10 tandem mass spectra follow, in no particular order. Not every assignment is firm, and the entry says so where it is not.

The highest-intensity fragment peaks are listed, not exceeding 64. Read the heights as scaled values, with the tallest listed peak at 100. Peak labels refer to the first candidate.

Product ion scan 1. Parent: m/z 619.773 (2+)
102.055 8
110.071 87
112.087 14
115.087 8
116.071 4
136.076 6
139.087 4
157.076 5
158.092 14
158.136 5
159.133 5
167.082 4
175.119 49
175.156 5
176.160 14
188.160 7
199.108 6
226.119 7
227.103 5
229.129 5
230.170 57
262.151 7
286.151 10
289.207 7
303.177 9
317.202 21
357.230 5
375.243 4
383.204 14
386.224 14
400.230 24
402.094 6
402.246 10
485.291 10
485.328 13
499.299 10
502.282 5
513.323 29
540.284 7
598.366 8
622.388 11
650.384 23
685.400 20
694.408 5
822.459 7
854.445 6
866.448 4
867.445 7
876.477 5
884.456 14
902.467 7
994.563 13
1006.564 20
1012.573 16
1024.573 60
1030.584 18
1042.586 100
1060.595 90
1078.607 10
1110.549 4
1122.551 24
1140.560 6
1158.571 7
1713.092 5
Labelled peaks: 175.119 is y(1) +R, 303.177 is y(3) +GA, 402.246 is y(4) +V, 317.202 is b(1) +[+229.1629]-S, 158.092 is y(1)-NH3, 229.129 is y(2)-NH3, 286.151 is y(3)-NH3, 386.224 is b(2)-H3PO4, 485.291 is b(3)-H3PO4, 289.207 is a(1), 112.087 is imm R-NH3, 230.170 is cleaved tag
Assignment: [+229.1629]-SS[+79.9663]VS[+79.9663]SVGAR - weak; else [+229.1629]-SS[+79.9663]VSS[+79.9663]VGAR - very weak
The fragments leave the site open.
Measured neutral mass: 1237.531 Da

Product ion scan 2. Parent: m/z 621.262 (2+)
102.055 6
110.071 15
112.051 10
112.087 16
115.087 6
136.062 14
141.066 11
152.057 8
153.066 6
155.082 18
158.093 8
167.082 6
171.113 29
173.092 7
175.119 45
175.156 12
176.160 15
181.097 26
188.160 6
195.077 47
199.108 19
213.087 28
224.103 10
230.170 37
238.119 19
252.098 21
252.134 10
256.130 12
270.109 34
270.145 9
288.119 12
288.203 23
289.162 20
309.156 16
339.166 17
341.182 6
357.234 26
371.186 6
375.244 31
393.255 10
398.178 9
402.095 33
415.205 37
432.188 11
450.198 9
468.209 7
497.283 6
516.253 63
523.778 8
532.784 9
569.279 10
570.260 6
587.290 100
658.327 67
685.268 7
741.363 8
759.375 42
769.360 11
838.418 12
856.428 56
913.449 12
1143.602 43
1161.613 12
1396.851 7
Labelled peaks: 175.119 is y(1) +R, 289.162 is y(2) +N, 685.268 is y(6), 288.119 is b(3) +[+42.0106]-STG, 158.093 is y(1)-NH3, 415.205 is y(4)-H3PO4, 516.253 is y(5)-H3PO4, 587.290 is y(6)-H3PO4, 658.327 is y(7)-H3PO4, 759.375 is y(8)-H3PO4, 856.428 is y(9)-H3PO4, 913.449 is y(10)-H3PO4, 213.087 is b(2)-H2O, 270.109 is b(3)-H2O, 468.209 is b(5)-H2O, 102.055 is a(1), 155.082 is internal GP, 171.113 is internal PT-CO, 173.092 is internal TA, 181.097 is internal PT-H2O, 199.108 is internal PT, 238.119 is internal TGP-H2O, 252.134 is internal PTA-H2O, 256.130 is internal TGP, 270.145 is internal PTA, 341.182 is internal PTAA, 112.087 is imm R-NH3
Assignment: [+42.0106]-STGPTAATGS[+79.9663]NR - very strong
Mods: acetylation on the N-terminus and phosphorylation on S10 | Elemental formula: C45H77N16O23P | Calculated mass: 1240.5085 Da | Share of listed intensity explained: 57% | Measured neutral mass: 1240.509 Da

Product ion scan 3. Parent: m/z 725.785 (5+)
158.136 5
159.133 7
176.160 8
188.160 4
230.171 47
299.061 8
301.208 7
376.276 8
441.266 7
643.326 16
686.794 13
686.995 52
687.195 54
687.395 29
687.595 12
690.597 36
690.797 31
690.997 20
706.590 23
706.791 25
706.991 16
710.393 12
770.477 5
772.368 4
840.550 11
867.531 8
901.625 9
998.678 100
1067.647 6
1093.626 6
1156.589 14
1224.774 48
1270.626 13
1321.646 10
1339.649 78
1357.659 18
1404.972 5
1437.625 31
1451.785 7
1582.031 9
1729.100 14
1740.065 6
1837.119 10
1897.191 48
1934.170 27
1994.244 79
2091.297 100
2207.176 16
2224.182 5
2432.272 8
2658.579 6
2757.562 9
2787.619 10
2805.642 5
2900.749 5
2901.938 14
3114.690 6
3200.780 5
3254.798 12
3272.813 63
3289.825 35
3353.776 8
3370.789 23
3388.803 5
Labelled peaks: 376.276 is y(1) +K[+229.1629], 901.625 is y(4) +PK[+229.1629]A, 998.678 is y(5) +P, 1224.774 is y(7) +PE, 1582.031 is y(8) +K[+229.1629], 1729.100 is y(9) +F, 1897.191 is y(11) +PA, 1994.244 is y(12) +P, 2091.297 is y(13) +P, 301.208 is b(1) +[+229.1629]-A, 2658.579 is y(18)-H3PO4, 441.266 is b(3)-H3PO4, 643.326 is b(5)-H3PO4, 770.477 is internal PPAFK[+229.1629], 867.531 is internal PPPAFK[+229.1629], 230.171 is cleaved tag
Assignment: [+229.1629]-AAS[+79.9663]SDQLRDNS[+79.9663]PPPAFK[+229.1629]PEPPK[+229.1629]AK[+229.1629] - moderate; else [+229.1629]-AASS[+79.9663]DQLRDNS[+79.9663]PPPAFK[+229.1629]PEPPK[+229.1629]AK[+229.1629] - very weak
The fragments leave the site open.
Measured neutral mass: 3623.889 Da

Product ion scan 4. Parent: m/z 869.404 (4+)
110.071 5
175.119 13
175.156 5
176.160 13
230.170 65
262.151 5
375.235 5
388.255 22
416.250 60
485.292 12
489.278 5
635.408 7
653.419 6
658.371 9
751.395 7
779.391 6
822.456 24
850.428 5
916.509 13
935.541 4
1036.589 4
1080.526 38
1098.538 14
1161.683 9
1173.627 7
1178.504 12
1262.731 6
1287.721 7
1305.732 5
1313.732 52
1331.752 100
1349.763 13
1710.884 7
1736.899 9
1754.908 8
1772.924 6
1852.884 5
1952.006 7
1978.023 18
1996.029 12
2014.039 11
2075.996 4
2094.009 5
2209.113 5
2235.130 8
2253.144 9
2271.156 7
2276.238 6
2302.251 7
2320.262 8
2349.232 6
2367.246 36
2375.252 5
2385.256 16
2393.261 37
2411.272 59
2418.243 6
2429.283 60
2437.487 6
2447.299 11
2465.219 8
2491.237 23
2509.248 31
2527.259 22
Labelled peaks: 822.456 is y(5), 935.541 is y(6) +L, 1036.589 is y(7) +T, 779.391 is b(5), 850.428 is b(6) +A, 485.292 is b(3)-H3PO4, 751.395 is a(5), 110.071 is imm H, 230.170 is cleaved tag
Assignment: [+229.1629]-VSS[+79.9663]PVASGM[+15.9949]SS[+79.9663]PSGGSTVSFSHTLPDFSK[+229.1629] - very weak; else [+229.1629]-VSS[+79.9663]PVAS[+79.9663]GM[+15.9949]SSPSGGSTVSFSHTLPDFSK[+229.1629] - very weak; else [+229.1629]-VSS[+79.9663]PVASGM[+15.9949]SSPSGGS[+79.9663]TVSFSHTLPDFSK[+229.1629] - very weak; else [+229.1629]-VSS[+79.9663]PVASGM[+15.9949]SSPSGGSTVS[+79.9663]FSHTLPDFSK[+229.1629] - very weak
The fragments leave the site open.
Measured neutral mass: 3473.587 Da

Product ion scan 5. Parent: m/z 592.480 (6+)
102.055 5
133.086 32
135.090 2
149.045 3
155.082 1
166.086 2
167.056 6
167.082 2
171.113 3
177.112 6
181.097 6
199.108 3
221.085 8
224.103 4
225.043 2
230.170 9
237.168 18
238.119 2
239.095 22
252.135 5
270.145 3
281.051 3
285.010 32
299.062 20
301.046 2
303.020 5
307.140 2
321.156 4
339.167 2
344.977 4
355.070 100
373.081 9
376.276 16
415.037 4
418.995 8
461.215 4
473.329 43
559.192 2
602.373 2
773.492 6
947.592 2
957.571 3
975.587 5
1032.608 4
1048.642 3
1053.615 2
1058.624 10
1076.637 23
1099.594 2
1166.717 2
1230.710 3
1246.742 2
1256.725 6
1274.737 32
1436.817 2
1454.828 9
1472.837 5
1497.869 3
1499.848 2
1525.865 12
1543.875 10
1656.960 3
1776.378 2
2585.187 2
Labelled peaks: 376.276 is y(1) +K[+229.1629], 473.329 is y(2) +P, 237.168 is y(2)++, 602.373 is y(3) +E, 1053.615 is y(8), 773.492 is b(3) +[+229.1629]-K[+229.1629]AD, 975.587 is b(5) +TT, 1076.637 is b(6) +T, 1274.737 is b(8) +PT, 1472.837 is b(10) +PT, 1543.875 is b(11) +A, 1656.960 is b(12) +I, 957.571 is b(5)-H2O, 1058.624 is b(6)-H2O, 1256.725 is b(8)-H2O, 1454.828 is b(10)-H2O, 1525.865 is b(11)-H2O, 947.592 is a(5), 1048.642 is a(6), 1246.742 is a(8), 252.135 is internal PPG, 270.145 is internal PTA, 339.167 is internal PPGS, 102.055 is imm E, 230.170 is cleaved tag
Assignment: [+229.1629]-K[+229.1629]ADTTTPTPTAILAPGS[+79.9663]PAS[+79.9663]PPGSLEPK[+229.1629] - strong
Mods: a TMT 6/10/11-plex tag on the N-terminus, a TMT 6/10/11-plex tag on K1, phosphorylation on S17, phosphorylation on S20 and a TMT 6/10/11-plex tag on K28 | Elemental formula: C143[13C]12H258N33[15N]3O53P2 | Calculated mass: 3548.8389 Da | Share of listed intensity explained: 42% | Measured neutral mass: 3548.836 Da

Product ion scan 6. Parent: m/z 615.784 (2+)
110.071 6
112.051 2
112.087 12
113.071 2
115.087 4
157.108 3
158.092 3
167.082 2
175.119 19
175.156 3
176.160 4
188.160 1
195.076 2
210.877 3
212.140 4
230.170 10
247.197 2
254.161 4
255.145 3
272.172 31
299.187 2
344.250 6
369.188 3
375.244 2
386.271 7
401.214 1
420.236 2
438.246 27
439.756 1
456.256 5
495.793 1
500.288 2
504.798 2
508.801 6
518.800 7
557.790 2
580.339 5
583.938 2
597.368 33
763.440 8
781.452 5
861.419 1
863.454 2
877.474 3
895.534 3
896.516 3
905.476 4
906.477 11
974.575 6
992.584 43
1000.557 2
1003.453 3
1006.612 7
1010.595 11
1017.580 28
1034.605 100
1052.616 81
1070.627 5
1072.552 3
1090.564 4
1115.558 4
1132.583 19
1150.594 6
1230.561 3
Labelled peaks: 175.119 is y(1) +R, 272.172 is y(2) +P, 386.271 is b(1) +[+229.1629]-R, 157.108 is y(1)-H2O, 158.092 is y(1)-NH3, 254.161 is y(2)-H2O, 255.145 is y(2)-NH3, 438.246 is y(4)-H3PO4, 597.368 is b(3)-H3PO4, 861.419 is b(5)-H3PO4, 1230.561 is p, 112.087 is imm R-NH3, 230.170 is cleaved tag
Assignment: [+229.1629]-RQT[+79.9663]PS[+79.9663]PR - very strong
Mods: a TMT 6/10/11-plex tag on the N-terminus, phosphorylation on T3 and phosphorylation on S5 | Elemental formula: C42[13C]4H82N15[15N]O19P2 | Calculated mass: 1229.5522 Da | Share of listed intensity explained: 26% | Measured neutral mass: 1229.553 Da

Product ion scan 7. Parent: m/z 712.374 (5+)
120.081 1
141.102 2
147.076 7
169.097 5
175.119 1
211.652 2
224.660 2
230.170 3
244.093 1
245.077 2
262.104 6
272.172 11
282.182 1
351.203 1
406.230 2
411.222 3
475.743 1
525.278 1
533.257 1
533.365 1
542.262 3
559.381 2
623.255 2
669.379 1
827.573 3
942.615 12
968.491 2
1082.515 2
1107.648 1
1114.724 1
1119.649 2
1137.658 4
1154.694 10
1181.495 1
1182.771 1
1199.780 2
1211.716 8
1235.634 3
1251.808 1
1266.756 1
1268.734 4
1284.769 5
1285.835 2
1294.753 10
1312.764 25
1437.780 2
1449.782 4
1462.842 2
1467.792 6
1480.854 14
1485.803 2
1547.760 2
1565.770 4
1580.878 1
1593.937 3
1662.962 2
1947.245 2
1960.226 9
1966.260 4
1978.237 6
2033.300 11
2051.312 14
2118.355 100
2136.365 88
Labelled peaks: 175.119 is y(1) +R, 272.172 is y(2) +P, 623.255 is y(5) +PSS[+79.9663], 1235.634 is y(9), 942.615 is b(5), 1154.694 is b(7) +PD, 1211.716 is b(8) +G, 1312.764 is b(9) +T, 1480.854 is b(11) +PA, 1593.937 is b(12) +L, 525.278 is y(5)-H3PO4, 1565.770 is y(13)-H3PO4, 1137.658 is b(7)-NH3, 1294.753 is b(9)-H2O, 1462.842 is b(11)-H2O, 1662.962 is b(13)-H2O, 1284.769 is a(9), 282.182 is internal PAL, 120.081 is imm F, 230.170 is cleaved tag
Assignment: [+229.1629]-AK[+229.1629]GLNPDGTPALSTLGGFS[+79.9663]PASK[+229.1629]PSS[+79.9663]PR - very weak; else [+229.1629]-AK[+229.1629]GLNPDGTPALS[+79.9663]TLGGFSPASK[+229.1629]PSS[+79.9663]PR - very weak; else [+229.1629]-AK[+229.1629]GLNPDGTPALSTLGGFS[+79.9663]PASK[+229.1629]PS[+79.9663]SPR - very weak; else [+229.1629]-AK[+229.1629]GLNPDGTPALST[+79.9663]LGGFSPASK[+229.1629]PSS[+79.9663]PR - very weak
The fragments leave the site open.
Measured neutral mass: 3556.834 Da

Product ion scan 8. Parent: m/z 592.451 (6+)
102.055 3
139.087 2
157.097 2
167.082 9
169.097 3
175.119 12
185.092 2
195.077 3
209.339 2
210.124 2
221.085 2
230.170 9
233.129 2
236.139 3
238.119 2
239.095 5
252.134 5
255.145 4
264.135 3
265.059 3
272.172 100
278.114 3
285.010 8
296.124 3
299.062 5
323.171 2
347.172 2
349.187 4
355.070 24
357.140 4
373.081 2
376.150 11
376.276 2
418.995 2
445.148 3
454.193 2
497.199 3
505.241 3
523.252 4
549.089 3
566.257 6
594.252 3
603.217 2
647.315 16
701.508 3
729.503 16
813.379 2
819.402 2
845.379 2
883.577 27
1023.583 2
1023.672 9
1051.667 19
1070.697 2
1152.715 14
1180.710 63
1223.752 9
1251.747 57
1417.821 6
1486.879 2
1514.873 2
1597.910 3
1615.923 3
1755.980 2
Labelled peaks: 175.119 is y(1) +R, 272.172 is y(2) +P, 647.315 is y(5) +PYD, 819.402 is y(7) +TA, 729.503 is b(3) +[+229.1629]-AAK[+229.1629], 883.577 is b(5) +PG, 1051.667 is b(7) +PA, 1180.710 is b(8) +E, 1251.747 is b(9) +A, 255.145 is y(2)-NH3, 1417.821 is b(11)-H3PO4, 1514.873 is b(12)-H3PO4, 1615.923 is b(13)-H3PO4, 701.508 is a(3), 1023.672 is a(7), 1152.715 is a(8), 1223.752 is a(9), 157.097 is internal SP-CO, 167.082 is internal SP-H2O, 169.097 is internal PA, 185.092 is internal SP, 252.134 is internal PGP, 265.059 is internal PS[+79.9663], 323.171 is internal PGPA, 357.140 is internal PSGD, 376.150 is internal PYD, 523.252 is internal PGPAEA, 102.055 is imm E, 230.170 is cleaved tag
Assignment: [+229.1629]-AAK[+229.1629]PGPAEAPS[+79.9663]PTASPSGDAS[+79.9663]PPATAPYDPR - weak; else [+229.1629]-AAK[+229.1629]PGPAEAPS[+79.9663]PTAS[+79.9663]PSGDASPPATAPYDPR - very weak; else [+229.1629]-AAK[+229.1629]PGPAEAPSPTAS[+79.9663]PSGDAS[+79.9663]PPATAPYDPR - very weak; else [+229.1629]-AAK[+229.1629]PGPAEAPS[+79.9663]PTASPS[+79.9663]GDASPPATAPYDPR - very weak
The fragments leave the site open.
Measured neutral mass: 3548.662 Da

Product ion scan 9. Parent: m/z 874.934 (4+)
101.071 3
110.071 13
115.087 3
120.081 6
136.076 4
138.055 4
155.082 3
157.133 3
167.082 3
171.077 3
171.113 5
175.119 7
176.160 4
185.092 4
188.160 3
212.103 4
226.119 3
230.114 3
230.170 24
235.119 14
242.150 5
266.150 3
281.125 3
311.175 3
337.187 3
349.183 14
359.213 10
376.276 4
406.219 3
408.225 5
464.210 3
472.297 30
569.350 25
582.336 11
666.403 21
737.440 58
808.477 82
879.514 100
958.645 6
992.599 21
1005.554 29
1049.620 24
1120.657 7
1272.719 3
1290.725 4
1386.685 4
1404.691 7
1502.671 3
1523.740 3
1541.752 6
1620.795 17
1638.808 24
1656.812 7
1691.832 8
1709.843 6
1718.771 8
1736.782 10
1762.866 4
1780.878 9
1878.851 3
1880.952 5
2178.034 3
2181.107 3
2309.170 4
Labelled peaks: 175.119 is y(1) +R, 349.183 is y(3) +SS, 464.210 is y(4) +D, 1005.554 is y(7) +PSK[+229.1629], 359.213 is b(1) +[+229.1629]-E, 472.297 is b(2) +L, 569.350 is b(3) +P, 666.403 is b(4) +P, 737.440 is b(5) +A, 808.477 is b(6) +A, 879.514 is b(7) +A, 992.599 is b(8) +I, 1049.620 is b(9) +G, 1120.657 is b(10) +A, 1502.671 is y(12)-H3PO4, 1736.782 is y(14)-H3PO4, 1878.851 is y(16)-H3PO4, 2178.034 is y(19)-H3PO4, 1290.725 is b(12)-H2O, 167.082 is internal PS-H2O, 171.113 is internal IG, 185.092 is internal PS, 212.103 is internal GAT-H2O, 230.114 is internal GAT, 235.119 is internal PH, 242.150 is internal AIG, 266.150 is internal PPA, 337.187 is internal PPAA, 408.225 is internal PPAAA, 110.071 is imm H, 230.170 is cleaved tag
Assignment: [+229.1629]-ELPPAAAIGATSLVAAPHSSS[+79.9663]SS[+79.9663]PSK[+229.1629]DSSR - very weak; else [+229.1629]-ELPPAAAIGATSLVAAPHS[+79.9663]SSSS[+79.9663]PSK[+229.1629]DSSR - very weak; else [+229.1629]-ELPPAAAIGATSLVAAPHSS[+79.9663]SSS[+79.9663]PSK[+229.1629]DSSR - very weak; else [+229.1629]-ELPPAAAIGATSLVAAPHSSSS[+79.9663]S[+79.9663]PSK[+229.1629]DSSR - very weak
The fragments leave the site open.
Measured neutral mass: 3495.707 Da

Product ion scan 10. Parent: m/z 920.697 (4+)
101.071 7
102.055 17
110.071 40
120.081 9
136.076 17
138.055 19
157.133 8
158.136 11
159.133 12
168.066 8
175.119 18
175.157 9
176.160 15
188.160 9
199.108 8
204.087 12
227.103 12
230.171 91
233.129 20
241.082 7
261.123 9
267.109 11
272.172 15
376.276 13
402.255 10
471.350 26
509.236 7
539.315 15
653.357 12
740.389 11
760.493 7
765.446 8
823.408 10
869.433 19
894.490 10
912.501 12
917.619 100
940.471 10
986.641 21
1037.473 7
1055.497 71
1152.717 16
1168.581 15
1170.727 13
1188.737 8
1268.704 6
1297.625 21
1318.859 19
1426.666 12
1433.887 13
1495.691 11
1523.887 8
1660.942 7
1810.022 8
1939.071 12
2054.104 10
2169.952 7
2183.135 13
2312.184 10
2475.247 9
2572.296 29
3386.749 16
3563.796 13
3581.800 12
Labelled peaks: 376.276 is y(1) +K[+229.1629], 917.619 is y(4) +PK[+229.1629]S, 1268.704 is y(7) +PSS[+79.9663], 402.255 is b(2) +[+229.1629]-TA, 539.315 is b(3) +H, 653.357 is b(4) +N, 740.389 is b(5) +S, 869.433 is b(6) +E, 940.471 is b(7) +A, 1055.497 is b(8) +D, 1168.581 is b(9) +L, 1297.625 is b(10) +E, 1426.666 is b(11) +E, 2169.952 is b(17), 986.641 is y(5)-H3PO4, 1170.727 is y(7)-H3PO4, 1495.691 is b(12)-H2O, 199.108 is internal EP-CO, 227.103 is internal EP, 267.109 is internal EH, 509.236 is internal EHEL, 102.055 is imm E, 110.071 is imm H, 120.081 is imm F, 230.171 is cleaved tag
Assignment: [+229.1629]-TAHNSEADLEESFNEHELEPSS[+79.9663]PK[+229.1629]SK[+229.1629] - strong
Mods: a TMT 6/10/11-plex tag on the N-terminus, phosphorylation on S22, a TMT 6/10/11-plex tag on K24 and a TMT 6/10/11-plex tag on K26 | Elemental formula: C146[13C]12H247N37[15N]3O58P | Calculated mass: 3678.7659 Da | Share of listed intensity explained: 54% | Measured neutral mass: 3678.759 Da

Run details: Species sampled: Homo sapiens. Proteins were subjected to digestion with trypsin. Acquired on Q Exactive HF-X. The software merged each recognised isotope cluster into one peak at charge 1.